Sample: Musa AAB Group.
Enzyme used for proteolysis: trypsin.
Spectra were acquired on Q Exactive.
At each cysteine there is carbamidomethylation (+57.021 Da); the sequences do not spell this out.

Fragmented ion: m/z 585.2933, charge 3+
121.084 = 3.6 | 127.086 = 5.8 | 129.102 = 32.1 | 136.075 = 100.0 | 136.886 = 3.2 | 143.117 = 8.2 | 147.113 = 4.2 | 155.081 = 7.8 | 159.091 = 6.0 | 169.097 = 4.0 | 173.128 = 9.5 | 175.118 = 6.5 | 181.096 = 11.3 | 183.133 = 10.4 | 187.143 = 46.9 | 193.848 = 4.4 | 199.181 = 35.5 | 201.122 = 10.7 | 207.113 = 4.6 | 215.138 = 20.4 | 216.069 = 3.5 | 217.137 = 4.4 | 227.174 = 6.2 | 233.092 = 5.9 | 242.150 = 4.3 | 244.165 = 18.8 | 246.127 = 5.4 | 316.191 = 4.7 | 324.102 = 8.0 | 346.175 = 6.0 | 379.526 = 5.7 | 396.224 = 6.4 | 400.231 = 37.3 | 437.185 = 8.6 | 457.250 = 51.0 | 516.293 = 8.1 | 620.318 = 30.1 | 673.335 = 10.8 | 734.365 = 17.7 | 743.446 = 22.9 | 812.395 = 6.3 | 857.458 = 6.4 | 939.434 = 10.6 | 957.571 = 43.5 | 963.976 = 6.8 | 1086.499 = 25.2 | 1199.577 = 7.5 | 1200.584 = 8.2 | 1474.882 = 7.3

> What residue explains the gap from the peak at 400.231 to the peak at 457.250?
The gap amounts to 57.019; the matching residue is glycine (G) at residue mass 57.021.

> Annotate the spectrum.
175.118 -> y1 | 400.231 -> y4 | 457.250 -> y5 | 620.318 -> y6 | 734.365 -> y7 | 155.081 -> b2 | 396.224 -> b4 | 857.458 -> b8 | 127.086 -> a2 | 136.075 -> imm(Y)

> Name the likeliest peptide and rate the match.
GPIQISFNYNYGPAGR
Confidence in the match: 99%

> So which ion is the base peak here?
The m/z 136.075 peak is imm(Y), meaning the immonium ion of tyrosine.

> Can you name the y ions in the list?
y1, y4, y5, y6 and y7.

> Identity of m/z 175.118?
The m/z 175.118 peak is y1, meaning the last residue (R), charge 1+.